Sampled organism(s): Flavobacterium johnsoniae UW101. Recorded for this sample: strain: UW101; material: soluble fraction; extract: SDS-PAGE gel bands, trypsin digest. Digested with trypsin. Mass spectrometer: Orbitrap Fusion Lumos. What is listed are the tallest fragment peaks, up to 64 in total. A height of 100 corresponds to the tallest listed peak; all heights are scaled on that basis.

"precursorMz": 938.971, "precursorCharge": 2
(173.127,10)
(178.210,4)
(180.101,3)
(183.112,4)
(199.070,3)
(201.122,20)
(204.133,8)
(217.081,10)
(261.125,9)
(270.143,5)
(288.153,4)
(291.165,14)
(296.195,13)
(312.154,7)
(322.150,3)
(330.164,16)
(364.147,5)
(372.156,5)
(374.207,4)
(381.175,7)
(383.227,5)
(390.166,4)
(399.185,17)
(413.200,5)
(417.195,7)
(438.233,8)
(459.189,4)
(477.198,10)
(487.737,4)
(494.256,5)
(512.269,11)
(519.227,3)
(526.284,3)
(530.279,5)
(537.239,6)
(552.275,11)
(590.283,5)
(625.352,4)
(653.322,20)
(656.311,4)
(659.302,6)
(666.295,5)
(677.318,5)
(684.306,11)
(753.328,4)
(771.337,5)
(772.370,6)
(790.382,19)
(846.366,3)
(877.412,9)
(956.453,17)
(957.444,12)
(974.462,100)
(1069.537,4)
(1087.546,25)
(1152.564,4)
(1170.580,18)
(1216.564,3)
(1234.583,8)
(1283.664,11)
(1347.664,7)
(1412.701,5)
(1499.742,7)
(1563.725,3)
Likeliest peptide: ISISELM[Oxidation]LPSHTNFSGK
Conf.: 99%
Other candidates: n/a
Share of listed intensity explained: 84%
Cleavages seen: 13 of 16
Source protein: Thioesterase superfamily protein (Fjoh_0067, A5FNW8)
Protein's organism: Flavobacterium johnsoniae
Neutral mass: 1875.927 Da
Residues whose order the peaks leave open: I1-S2, S4-E5, G16-K17
Fragment ions: 173.127 = a2, 183.112 = b2-H2O, 199.070 = int. SE-H2O, 201.122 = b2, 204.133 = y2, 217.081 = int. SE, 261.125 = int. LM[Oxidation], 270.143 = int. SIS-H2O, 288.153 = int. SIS, 291.165 = y3, 296.195 = b3-H2O, 312.154 = int. ISE-H2O, 322.150 = int. PSH, 330.164 = int. ISE, 372.156 = int. ELM[Oxidation]-H2O, 374.207 = int. LM[Oxidation]L, 383.227 = b4-H2O, 390.166 = int. ELM[Oxidation], 417.195 = int. SISE, 438.233 = y4, 477.198 = int. SELM[Oxidation], 487.737 = y9²⁺, 512.269 = b5-H2O, 530.279 = b5, 537.239 = int. PSHTN, 552.275 = y5, 625.352 = b6-H2O, 653.322 = y6, 684.306 = int. PSHTNF, 772.370 = y7-H2O, 790.382 = y7, 877.412 = y8, 956.453 = y9-H2O, 957.444 = y9-NH3, 974.462 = y9, 1069.537 = y10-H2O, 1087.546 = y10, 1170.580 = y11-CH4SO, 1216.564 = y11-H2O, 1234.583 = y11, 1283.664 = y12-CH4SO, 1347.664 = y12, 1412.701 = y13-CH4SO, 1499.742 = y14-CH4SO, 1563.725 = y14